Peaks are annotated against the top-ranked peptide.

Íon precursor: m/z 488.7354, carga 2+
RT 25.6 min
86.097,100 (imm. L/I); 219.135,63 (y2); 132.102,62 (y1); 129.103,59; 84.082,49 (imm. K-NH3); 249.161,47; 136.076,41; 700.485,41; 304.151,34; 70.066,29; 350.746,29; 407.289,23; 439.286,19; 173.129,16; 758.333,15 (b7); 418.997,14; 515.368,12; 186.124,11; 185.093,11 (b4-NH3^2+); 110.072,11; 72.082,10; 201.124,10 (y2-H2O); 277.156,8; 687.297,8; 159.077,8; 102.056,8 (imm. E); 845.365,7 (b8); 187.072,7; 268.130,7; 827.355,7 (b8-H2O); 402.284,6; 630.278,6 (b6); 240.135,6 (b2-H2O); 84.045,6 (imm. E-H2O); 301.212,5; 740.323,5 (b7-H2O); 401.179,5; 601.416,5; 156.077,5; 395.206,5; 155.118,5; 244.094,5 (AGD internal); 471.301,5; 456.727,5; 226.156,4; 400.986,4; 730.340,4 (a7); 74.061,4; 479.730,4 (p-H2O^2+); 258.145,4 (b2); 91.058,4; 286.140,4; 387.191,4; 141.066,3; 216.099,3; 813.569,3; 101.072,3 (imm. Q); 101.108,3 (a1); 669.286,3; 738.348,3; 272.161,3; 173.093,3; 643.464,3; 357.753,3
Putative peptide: KEAGDEQSL (confidence 0.90)
Modifications: none | Molecular formula: C39H65N11O18 | Bonds covered: 4 of 8 | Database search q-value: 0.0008 | Protein's organism: Homo sapiens | Observed mass: 975.456 Da

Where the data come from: Organism(s): Homo sapiens. Data were acquired on peptides that had not been treated with a protease. The instrument in this experiment was Q Exactive HF; ions were fragmented by HCD.